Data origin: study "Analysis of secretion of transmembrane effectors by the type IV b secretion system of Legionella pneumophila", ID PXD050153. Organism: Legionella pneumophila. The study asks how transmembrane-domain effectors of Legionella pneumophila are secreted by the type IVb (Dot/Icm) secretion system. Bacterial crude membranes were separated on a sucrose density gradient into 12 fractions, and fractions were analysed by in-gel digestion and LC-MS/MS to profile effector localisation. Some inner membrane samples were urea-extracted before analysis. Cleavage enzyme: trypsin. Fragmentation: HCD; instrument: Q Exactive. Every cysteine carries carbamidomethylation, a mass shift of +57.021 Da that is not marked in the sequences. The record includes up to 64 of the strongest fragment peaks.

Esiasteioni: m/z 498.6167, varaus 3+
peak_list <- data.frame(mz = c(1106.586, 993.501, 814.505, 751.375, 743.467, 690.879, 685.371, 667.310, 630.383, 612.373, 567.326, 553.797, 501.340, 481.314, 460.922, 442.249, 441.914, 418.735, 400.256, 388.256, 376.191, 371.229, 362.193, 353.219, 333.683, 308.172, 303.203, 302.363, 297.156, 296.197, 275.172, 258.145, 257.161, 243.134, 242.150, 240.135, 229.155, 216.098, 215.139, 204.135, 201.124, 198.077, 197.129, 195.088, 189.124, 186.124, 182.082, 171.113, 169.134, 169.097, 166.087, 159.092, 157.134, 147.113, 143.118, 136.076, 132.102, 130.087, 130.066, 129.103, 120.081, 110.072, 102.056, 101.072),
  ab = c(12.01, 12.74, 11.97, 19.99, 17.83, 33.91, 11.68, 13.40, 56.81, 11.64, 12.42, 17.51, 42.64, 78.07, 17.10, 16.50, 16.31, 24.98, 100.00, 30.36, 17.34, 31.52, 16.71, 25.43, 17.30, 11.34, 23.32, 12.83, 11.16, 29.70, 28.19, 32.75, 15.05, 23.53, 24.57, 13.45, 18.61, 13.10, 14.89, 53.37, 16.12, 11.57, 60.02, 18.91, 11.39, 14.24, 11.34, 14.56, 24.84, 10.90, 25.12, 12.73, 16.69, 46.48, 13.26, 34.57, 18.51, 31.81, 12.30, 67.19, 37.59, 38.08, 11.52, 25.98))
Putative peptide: IGHDKEALELLQK, very strong, 99%
PTMs: none | Chemical formula: C66H112N18O21 | Monoisotopic mass: 1492.8249 Da | Precursor mass error: +2.2 ppm | Cleavages seen: 10 of 12 | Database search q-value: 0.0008 | Organism: Legionella pneumophila | Neutral mass: 1492.828 Da
Matched peaks: y1 at 147.113, y2 at 275.172, y3 at 388.256, y4 at 501.340, y5 at 630.383, y6 at 743.467, y7 at 814.505, y11^3 at 441.914, y12^2 at 690.879, y12^3 at 460.922, b2 at 171.113, b3 at 308.172, b7 at 751.375, b7^2 at 376.191, b9 at 993.501, b10 at 1106.586, b10^2 at 553.797, y1-H2O at 129.103, y1-NH3 at 130.087, y2-H2O at 257.161, y2-NH3 at 258.145, y3-NH3 at 371.229, y5-H2O at 612.373, a2 at 143.118, immonium Q at 101.072, immonium E at 102.056, immonium H at 110.072, y11^3 isotope at 442.249